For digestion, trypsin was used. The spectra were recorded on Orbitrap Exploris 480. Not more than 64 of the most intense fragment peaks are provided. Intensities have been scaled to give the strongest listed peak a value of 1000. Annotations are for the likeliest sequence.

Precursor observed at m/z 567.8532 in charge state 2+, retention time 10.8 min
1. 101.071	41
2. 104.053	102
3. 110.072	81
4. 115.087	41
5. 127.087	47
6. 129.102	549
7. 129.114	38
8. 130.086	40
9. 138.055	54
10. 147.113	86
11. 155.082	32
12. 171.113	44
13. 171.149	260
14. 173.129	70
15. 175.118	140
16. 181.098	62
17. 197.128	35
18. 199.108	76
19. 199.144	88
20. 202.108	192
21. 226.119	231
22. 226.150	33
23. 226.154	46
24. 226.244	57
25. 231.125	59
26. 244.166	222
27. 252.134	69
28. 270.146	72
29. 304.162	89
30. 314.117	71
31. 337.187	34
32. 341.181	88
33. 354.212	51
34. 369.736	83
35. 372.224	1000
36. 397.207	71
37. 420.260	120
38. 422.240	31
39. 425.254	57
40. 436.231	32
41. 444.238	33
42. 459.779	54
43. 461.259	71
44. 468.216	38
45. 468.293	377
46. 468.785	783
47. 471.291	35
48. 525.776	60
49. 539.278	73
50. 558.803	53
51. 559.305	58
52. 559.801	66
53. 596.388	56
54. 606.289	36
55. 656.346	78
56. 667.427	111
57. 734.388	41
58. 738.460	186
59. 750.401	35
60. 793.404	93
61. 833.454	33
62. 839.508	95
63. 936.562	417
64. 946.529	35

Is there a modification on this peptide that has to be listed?
Nope.

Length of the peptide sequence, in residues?
Number of residues: 11.

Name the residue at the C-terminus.
R = arginine.

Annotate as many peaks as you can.
175.118 (y1), 468.293 (y4), 596.388 (y5), 738.460 (y7), 369.736 (y7²⁺), 839.508 (y8), 420.260 (y8²⁺), 936.562 (y9), 468.785 (y9²⁺), 199.144 (b2), 354.212 (y3-NH3), 459.779 (y9-H2O²⁺), 171.149 (a2), 252.134 (internal PTA-H2O), 270.146 (internal PTA), 341.181 (internal PTAA), 372.224 (internal TAAK), 129.114 (immonium R)

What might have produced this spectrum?
VVPTAAKPPVR
Certainty: almost certain

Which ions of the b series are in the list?
b2.

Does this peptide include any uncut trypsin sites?
No, none.